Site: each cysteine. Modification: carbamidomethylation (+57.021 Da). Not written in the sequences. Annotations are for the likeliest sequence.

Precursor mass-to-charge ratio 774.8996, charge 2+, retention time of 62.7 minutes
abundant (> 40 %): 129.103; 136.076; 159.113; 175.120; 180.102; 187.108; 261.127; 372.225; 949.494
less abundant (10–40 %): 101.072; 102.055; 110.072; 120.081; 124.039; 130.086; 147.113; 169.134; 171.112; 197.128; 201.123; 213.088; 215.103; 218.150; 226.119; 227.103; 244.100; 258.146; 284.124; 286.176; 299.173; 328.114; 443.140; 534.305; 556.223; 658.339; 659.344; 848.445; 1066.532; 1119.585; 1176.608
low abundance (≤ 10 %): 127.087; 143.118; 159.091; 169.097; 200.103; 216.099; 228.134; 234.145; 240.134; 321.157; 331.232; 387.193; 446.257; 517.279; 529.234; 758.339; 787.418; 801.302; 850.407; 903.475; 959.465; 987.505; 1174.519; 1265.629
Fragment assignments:
mz,ion
175.120,y1 +R
534.305,y4 +PVY
848.445,y6 +WQ
949.494,y7 +T
1119.585,y9 +GL
1176.608,y10 +G
215.103,b2 +VD
321.157,y2-NH3
517.279,y4-NH3
659.344,y12-NH3++
284.124,b3-H2O
187.108,a2
216.099,internal SAG
228.134,internal GGL
299.173,internal AGGL
101.072,immonium Q
136.076,immonium Y
159.091,immonium W
Candidate peptides:
* VDSAGGLTWQPVYR (fairly confident, 90%)
Mods: none
Chemical formula: C70H105N19O21
Theoretical neutral mass: 1547.7732 Da
Error: +7.4 ppm
Explained intensity: 34%
Cleavages seen: 7 of 13
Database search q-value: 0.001
Source protein: C2 domain-containing protein (PHATRDRAFT_8678, B7FQ42)
Species: Phaeodactylum tricornutum
Measured neutral mass: 1547.785 Da

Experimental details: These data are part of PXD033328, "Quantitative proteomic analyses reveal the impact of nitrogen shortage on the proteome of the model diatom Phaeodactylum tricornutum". The sample was taken from Phaeodactylum tricornutum. Conditions of this sample: strain: Pt1 CCMP2561; material: cells; time: 7 days. The enzyme used for digestion was trypsin. Which instrument and fragmentation? Q Exactive HF and HCD.